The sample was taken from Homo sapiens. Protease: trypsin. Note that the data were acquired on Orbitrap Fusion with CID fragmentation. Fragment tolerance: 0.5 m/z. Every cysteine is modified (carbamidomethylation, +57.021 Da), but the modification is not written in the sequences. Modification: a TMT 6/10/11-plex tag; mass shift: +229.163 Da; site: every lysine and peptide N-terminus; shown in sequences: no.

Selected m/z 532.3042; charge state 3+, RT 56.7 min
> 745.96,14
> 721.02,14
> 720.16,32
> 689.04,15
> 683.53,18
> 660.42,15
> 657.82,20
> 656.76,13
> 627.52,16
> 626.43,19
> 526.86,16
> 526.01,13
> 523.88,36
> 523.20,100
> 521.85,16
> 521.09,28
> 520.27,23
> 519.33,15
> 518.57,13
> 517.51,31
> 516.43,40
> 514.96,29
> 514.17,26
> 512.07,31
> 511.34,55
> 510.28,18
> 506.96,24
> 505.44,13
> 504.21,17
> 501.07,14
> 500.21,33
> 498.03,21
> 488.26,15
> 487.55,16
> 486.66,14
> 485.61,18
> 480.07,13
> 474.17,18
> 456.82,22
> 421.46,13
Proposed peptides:
1) RGAGAAAGAGPGSLPR (confidence 90%)
Modifications: only the fixed ones | Molecular formula: C64[13C]4H116N23[15N]O20 | Monoisotopic mass: 1593.8902 Da | Backbone bonds with an ion: 3 of 15 | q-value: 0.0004 | Source protein: Nephrocystin-3 (NPHP3, Q7Z494) | Observed mass: 1593.891 Da
Ion assignments: 421.46 (b8(2+)); 456.82 (b9(2+)); 485.61 (b10(2+)); 626.43 (y6); 683.53 (y7)